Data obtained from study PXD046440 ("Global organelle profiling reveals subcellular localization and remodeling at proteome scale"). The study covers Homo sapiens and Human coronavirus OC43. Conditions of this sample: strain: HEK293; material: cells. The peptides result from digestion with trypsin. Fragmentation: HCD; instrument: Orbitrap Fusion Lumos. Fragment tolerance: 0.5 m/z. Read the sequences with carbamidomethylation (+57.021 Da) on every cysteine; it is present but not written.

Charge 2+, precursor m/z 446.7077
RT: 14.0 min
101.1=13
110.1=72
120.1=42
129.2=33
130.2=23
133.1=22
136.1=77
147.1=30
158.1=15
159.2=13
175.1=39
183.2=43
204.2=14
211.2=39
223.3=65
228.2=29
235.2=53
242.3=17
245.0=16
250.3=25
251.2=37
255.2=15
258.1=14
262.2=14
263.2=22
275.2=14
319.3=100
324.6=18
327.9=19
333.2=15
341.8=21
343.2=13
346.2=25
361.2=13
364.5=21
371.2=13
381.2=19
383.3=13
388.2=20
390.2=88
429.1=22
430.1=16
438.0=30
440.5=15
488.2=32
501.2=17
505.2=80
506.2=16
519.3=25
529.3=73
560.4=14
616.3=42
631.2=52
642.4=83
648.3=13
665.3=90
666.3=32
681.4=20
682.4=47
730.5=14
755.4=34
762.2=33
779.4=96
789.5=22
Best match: LNCWGSR
Probability: 99%
Close rivals: none in contention
Mods: only the fixed ones
Molecular formula: C37H57N13O11S
Calculated monoisotopic mass: 891.4021 Da
Mass error: -1.4 ppm
Cleavages seen: 6 of 6
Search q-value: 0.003
Species: Homo sapiens
Precursor neutral mass: 891.401 Da
Assigned peaks: 158.1 = y1-NH3, 175.1 = y1, 228.2 = b2, 262.2 = y2, 319.3 = y3, 333.2 = y5 2+, 371.2 = b3-NH3, 388.2 = b3, 390.2 = y6 2+, 505.2 = y4, 506.2 = y4 iso1, 631.2 = b5, 648.3 = y5-NH3, 665.3 = y5, 666.3 = y5 iso1, 779.4 = y6